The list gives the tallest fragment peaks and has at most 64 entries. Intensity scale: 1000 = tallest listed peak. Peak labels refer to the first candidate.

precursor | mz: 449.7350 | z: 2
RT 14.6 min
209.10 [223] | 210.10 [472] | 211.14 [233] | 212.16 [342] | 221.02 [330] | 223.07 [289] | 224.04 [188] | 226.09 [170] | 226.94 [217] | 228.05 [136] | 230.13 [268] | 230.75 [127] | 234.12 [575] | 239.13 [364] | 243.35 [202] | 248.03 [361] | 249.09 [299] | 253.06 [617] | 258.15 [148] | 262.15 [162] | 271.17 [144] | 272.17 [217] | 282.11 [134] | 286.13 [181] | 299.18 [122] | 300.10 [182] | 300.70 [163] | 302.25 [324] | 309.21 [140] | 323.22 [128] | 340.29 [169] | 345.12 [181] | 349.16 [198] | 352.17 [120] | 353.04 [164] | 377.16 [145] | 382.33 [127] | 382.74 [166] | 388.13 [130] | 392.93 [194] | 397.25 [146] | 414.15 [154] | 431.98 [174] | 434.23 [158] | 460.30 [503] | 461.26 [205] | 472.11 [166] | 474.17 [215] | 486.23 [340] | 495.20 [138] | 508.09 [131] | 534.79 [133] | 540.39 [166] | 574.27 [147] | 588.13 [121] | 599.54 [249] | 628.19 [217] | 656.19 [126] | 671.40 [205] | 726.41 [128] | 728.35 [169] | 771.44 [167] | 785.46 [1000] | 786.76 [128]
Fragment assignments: 234.12 y2, 349.16 y3, 486.23 y4, 728.35 y6, 785.46 y7, 300.10 b3, 282.11 b3-18, 272.17 a3
Proposed sequence: LGEIHDSK, probability 99%
Chemical formula: C38H63N11O14 | Calculated monoisotopic mass: 897.4556 Da | Explained intensity: 20% | Bond coverage: 6 of 7 | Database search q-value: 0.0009 | Measured neutral mass: 897.455 Da | Residues whose order the peaks leave open: S7-K8

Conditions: The sample material stems from Homo sapiens. Sample conditions: method: Orbitrap Fusion Lumos, label-free. Cleaved with trypsin. Spectra were acquired by HCD fragmentation. Fragment tolerance: 0.5 m/z.